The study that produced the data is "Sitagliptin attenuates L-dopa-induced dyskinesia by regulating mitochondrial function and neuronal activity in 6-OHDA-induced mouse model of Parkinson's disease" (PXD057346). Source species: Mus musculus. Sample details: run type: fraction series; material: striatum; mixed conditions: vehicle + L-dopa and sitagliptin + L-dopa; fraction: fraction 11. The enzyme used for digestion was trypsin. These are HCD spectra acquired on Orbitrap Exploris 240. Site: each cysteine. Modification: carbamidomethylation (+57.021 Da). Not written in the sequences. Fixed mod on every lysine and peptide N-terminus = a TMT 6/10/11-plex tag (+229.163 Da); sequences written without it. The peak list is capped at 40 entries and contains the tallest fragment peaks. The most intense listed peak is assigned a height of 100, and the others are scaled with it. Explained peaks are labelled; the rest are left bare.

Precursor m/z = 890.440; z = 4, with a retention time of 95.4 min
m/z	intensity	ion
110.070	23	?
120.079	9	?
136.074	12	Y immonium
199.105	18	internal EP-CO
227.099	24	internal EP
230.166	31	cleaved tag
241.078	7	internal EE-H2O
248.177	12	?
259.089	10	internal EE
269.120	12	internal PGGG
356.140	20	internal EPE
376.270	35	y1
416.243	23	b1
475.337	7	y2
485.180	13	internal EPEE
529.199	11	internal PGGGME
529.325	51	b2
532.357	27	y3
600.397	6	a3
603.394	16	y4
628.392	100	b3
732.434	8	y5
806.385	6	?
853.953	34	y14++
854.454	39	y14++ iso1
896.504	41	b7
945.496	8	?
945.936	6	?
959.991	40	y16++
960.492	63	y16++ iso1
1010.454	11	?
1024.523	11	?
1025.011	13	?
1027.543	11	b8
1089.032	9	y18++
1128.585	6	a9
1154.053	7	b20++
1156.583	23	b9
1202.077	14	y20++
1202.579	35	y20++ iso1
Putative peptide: WIVPGGGMEPEEEPDGAAVREVYEEAGVK
Estimated confidence: 99%
Molecular formula: C152[13C]8H246N36[15N]2O51S | Calculated monoisotopic mass: 3557.7754 Da | Explained intensity: 88% | Source protein: Diphosphoinositol polyphosphate phosphohydrolase 3-alpha (Nudt10, P0C027) | Residues: 45-73 | Organism: Mus musculus